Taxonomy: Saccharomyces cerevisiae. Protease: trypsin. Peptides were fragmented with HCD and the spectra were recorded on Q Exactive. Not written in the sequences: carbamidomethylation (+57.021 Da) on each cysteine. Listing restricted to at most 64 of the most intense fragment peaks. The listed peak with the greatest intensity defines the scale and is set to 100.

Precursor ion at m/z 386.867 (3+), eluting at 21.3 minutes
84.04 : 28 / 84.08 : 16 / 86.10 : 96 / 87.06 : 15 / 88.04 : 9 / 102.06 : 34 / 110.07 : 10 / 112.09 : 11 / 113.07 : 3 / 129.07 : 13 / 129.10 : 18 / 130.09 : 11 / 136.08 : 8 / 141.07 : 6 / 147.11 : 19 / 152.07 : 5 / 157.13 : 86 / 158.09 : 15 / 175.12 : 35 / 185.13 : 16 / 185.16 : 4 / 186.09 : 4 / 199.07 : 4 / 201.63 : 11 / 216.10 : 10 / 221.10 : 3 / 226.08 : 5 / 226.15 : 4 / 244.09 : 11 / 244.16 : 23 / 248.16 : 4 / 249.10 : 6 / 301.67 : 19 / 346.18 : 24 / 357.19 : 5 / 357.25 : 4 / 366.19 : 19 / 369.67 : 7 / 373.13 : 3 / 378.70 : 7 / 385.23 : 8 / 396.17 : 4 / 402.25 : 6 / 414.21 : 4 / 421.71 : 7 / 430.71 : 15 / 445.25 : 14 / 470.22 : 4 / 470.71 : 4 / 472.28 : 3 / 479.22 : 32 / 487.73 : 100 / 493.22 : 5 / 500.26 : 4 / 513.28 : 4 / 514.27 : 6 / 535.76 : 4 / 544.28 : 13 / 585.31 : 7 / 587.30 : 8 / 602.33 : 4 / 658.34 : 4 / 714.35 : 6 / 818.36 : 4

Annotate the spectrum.
84.04 immonium E-H2O, 86.10 immonium L/I, 87.06 immonium N, 102.06 immonium E, 112.09 immonium R-NH3, 157.13 a2, 158.09 y1-NH3, 175.12 y1, 185.13 b2, 201.63 y3++, 216.10 NE-CO internal, 226.08 NE-H2O internal, 244.09 NE internal, 301.67 y5++, 357.19 y6-H2O++, 366.19 y6++, 373.13 NEE internal, 385.23 y3-NH3, 402.25 y3, 421.71 y7-H2O++, 430.71 y7++, 479.22 y8-NH3++, 487.73 y8++, 514.27 y4-NH3, 535.76 y9-NH3++, 544.28 y9++, 585.31 y5-NH3, 602.33 y5, 714.35 y6-NH3

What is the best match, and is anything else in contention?
ALNEEAEARR (99%)

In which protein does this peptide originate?
Large ribosomal subunit protein eL19A (RPL19A, P0CX82), residues 154 to 163.